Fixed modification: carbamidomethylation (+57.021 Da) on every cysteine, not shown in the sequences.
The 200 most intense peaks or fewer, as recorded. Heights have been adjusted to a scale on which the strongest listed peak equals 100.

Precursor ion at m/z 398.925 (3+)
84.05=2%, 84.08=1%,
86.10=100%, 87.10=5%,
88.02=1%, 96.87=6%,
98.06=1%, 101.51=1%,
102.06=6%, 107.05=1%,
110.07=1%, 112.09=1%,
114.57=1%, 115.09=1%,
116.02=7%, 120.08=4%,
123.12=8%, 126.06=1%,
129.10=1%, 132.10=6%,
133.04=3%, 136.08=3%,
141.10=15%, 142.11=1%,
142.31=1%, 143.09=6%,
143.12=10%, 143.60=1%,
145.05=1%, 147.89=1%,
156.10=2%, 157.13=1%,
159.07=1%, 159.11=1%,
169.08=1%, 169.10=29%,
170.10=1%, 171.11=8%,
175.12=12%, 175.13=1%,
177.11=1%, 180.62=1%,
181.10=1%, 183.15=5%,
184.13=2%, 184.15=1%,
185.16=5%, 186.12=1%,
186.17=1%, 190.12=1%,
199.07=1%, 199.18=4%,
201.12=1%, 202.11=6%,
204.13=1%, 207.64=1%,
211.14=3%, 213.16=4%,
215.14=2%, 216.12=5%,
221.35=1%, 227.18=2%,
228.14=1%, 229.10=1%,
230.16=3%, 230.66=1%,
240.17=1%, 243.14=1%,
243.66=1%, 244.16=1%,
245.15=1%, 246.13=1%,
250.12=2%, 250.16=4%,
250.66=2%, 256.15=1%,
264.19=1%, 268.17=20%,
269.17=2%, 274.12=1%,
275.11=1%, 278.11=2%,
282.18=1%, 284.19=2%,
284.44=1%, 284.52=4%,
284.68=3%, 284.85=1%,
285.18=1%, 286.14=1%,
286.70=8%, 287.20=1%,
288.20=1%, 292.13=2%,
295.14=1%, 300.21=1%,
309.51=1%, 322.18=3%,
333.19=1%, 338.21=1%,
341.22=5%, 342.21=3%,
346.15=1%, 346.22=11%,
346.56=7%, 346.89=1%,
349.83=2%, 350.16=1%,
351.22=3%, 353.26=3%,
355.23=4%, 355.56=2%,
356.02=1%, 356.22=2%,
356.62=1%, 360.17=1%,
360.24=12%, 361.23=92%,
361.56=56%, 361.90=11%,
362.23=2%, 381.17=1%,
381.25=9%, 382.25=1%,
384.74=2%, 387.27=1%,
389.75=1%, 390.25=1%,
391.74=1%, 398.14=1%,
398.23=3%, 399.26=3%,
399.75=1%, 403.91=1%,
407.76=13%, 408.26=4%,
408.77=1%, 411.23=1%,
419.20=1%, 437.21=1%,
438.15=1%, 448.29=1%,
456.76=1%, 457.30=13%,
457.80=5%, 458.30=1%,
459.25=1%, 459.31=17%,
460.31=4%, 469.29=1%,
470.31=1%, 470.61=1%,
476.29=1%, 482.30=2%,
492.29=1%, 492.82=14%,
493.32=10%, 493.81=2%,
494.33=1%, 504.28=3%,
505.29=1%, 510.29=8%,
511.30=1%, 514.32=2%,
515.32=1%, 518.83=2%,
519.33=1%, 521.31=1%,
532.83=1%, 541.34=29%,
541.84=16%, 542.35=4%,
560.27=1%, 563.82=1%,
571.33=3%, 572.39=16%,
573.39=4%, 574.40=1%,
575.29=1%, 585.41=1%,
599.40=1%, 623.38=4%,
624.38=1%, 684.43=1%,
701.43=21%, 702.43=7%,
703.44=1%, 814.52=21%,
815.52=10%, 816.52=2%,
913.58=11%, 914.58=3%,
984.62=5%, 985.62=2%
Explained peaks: imm L/I = 86.10, y(10)+++ = 361.23, y(10)+++ 13C = 361.56, y(10)++ = 541.34, y(7) = 814.52, internal AVP = 268.17, y(10)++ 13C = 541.84, y(5) = 572.39, y(7)++ = 407.76, y(1) = 175.12, y(10)+++ 13C2 = 361.90, y(7) 13C = 815.52, b(4) = 381.25, b(5) = 510.29, y(5)++ = 286.70, imm E = 102.06, imm L/I 13C = 87.10, b(6) = 623.38, y(5) 13C = 573.39, y(10)++ 13C2 = 542.35, y(7)++ 13C = 408.26, a(4) = 353.26, internal AVP 13C = 269.17, b(3) = 284.19, imm E-H2O = 84.05, y(10)+++ 13C3 = 362.23, a(5) = 482.30, y(7) 13C2 = 816.52, b(5) 13C = 511.30, b(6) 13C = 624.38, y(5)++ 13C = 287.20, b(4) 13C = 382.25, y(5) 13C2 = 574.40, imm K-NH3 = 84.08, imm R-NH3 = 112.09, y(7)++ 13C2 = 408.77, a(2) = 157.13
Rank 1: IAVPELGLVKR - moderate, 65%; else IAVPELLGVKR - very low, 25%
Measured neutral mass: 1193.753 Da

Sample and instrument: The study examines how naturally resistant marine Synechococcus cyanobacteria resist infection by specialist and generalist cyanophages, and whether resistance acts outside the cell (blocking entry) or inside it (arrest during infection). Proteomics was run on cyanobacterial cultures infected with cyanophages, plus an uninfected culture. Recorded for this sample: organism: Synechococcus; treatment: cyanophage infection. The peptides come from proteins digested with trypsin. Mass spectrometer: Q Exactive. Fragmentation method: HCD.